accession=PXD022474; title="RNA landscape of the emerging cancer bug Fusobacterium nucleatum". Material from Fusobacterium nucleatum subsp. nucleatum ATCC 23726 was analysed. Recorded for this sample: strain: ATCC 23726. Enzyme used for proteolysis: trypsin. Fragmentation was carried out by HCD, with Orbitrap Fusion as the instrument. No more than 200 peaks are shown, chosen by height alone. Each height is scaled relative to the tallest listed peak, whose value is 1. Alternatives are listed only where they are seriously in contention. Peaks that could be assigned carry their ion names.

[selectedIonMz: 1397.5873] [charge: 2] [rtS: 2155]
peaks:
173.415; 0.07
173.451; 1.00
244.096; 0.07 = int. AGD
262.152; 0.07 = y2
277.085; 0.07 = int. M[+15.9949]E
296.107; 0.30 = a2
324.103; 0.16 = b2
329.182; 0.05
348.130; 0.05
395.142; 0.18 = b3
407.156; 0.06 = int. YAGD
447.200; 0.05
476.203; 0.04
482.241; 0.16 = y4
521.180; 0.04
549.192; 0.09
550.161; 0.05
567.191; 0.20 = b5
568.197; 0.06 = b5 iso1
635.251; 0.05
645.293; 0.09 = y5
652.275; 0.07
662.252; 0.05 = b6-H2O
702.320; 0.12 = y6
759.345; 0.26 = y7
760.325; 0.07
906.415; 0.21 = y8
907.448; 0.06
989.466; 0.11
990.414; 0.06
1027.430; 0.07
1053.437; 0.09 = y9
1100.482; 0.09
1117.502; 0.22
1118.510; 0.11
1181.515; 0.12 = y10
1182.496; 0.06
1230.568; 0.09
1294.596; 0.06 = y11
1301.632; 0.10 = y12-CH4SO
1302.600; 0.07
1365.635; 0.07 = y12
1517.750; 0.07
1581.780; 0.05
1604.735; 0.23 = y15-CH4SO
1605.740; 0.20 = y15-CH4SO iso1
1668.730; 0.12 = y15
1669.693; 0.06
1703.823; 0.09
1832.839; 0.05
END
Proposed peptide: C[+57.0215]YAGDIAM[+15.9949]EVSSEAIQM[+15.9949]FGGYGYSR
Match confidence: 90%
Modifications: carbamidomethylation on C1, oxidation on M8 and oxidation on M17 | Calculated monoisotopic mass: 2793.1721 Da | Mass error: -4.3 ppm | Explained intensity: 51% | Backbone bonds with an ion: 14 of 24 | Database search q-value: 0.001 | Protein: Acyl-CoA dehydrogenase, C-terminal domain protein (acdA, D5REL3) | Position in protein: 319-343 | Measured neutral mass: 2793.160 Da